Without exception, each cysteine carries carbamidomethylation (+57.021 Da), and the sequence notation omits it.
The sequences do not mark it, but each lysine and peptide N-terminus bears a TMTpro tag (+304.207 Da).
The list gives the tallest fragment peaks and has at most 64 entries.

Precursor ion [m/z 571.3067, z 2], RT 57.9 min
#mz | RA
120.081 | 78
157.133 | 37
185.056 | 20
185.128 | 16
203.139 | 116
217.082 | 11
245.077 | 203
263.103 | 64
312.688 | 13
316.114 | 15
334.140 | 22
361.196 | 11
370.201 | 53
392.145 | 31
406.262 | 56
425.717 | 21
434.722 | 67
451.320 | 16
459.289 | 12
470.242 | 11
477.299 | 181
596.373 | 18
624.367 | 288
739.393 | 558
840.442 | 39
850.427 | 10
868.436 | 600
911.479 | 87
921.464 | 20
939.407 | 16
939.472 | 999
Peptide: TAFDEAIA
ID confidence: 99%
Lower-ranked matches: none
Intensity explained: 93%
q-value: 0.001
Observed mass: 1140.599 Da
Peptide ends: one end was not made by the enzyme
Order not fixed by the main ion series: I7-A8
Fragment annotation:
Imm-F 120.081
y2-H2O+ 185.128
y2+ 203.139
int DE-CO 217.082
int DE 245.077
int FD 263.103
int DEA 316.114
int AFD 334.140
int FDE 392.145
b1+ 406.262
b2-H2O+ 459.289
b2+ 477.299
a3+ 596.373
b3+ 624.367
b4+ 739.393
a5+ 840.442
b5-H2O+ 850.427
b5+ 868.436
a6+ 911.479
b6-H2O+ 921.464
b6+ 939.472

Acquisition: Species of origin: Mus musculus. Experimental condition: extract: streptavidin-enriched biotinylated proteins; fraction: fraction 1. The proteins were cleaved with trypsin. Precursors were fragmented using HCD.